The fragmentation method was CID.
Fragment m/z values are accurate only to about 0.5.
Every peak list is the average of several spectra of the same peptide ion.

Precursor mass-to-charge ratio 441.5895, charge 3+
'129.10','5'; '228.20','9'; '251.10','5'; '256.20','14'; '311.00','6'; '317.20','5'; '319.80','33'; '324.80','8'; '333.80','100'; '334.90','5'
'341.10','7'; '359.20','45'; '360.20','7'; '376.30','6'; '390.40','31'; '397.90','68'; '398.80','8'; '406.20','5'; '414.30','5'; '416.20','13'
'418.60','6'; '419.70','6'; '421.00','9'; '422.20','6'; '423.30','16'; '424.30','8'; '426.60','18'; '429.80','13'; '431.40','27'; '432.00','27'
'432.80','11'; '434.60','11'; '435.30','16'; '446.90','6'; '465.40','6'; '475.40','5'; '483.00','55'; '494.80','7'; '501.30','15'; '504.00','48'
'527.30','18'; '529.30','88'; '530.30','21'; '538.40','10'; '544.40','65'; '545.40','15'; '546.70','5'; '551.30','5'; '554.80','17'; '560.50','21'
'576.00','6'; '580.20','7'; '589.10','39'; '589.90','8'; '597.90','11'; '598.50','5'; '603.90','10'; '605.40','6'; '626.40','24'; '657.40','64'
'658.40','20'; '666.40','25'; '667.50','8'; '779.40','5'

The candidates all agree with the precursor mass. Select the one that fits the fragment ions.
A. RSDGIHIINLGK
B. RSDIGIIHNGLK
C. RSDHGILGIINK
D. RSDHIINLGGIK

Best fit: A

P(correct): 0.99
Fragment assignments:
317.20,y3+
431.40,y4+
544.40,y5+
657.40,y6+
397.90,y7++
483.00,y9++
359.20,b3+
416.20,b4+
529.30,b5+
666.40,b6+
333.80,b6++
779.40,b7+
390.40,b7++
446.90,b8++
504.00,b9++
560.50,b10++
589.10,b11++
414.30,y4-NH3+
341.10,b3-H2O+
494.80,b9-H2O++
501.30,a5+
360.20,b3+ M+1
530.30,b5+ M+1
545.40,y5+ M+1
658.40,y6+ M+1
667.50,b6+ M+1